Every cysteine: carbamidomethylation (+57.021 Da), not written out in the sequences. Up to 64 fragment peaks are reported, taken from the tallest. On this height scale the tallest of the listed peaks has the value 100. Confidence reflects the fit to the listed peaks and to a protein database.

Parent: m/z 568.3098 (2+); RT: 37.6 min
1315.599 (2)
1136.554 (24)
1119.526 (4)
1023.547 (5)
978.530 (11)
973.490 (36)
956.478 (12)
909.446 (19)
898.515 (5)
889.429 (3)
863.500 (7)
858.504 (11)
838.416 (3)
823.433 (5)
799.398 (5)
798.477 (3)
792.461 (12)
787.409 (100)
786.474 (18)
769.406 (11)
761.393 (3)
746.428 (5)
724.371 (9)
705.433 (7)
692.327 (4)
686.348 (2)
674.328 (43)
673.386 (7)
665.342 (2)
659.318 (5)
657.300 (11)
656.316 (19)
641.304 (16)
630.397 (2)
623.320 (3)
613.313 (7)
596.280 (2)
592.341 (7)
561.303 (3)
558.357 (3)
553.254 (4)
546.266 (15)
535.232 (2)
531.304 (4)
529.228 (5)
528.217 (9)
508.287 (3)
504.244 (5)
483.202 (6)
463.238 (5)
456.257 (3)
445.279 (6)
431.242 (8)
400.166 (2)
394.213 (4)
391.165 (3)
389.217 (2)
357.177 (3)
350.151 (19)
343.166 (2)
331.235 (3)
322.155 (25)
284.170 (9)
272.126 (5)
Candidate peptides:
1) IIANYWLDK - probable, 90%
Elemental formula: C55H82N12O14 | Calculated mass: 1134.6073 Da | Cleavages seen: 5 of 8 | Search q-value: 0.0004 | Stretches of unproven order: L7-K9
Fragment ions:
561.303: y4
724.371: y5
761.393: b6
838.416: y6
909.446: y7
Likely co-fragmented peptide: GVDASIFLQGK [z=2] - b3 272.126, y4 445.279, y5 592.341, y6 705.433, y7 792.461, y8 863.500, y9 978.530

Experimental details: Sample source (organism): Flavobacterium johnsoniae. Proteins were cut into peptides with trypsin. What were the spectra measured on? timsTOF Pro.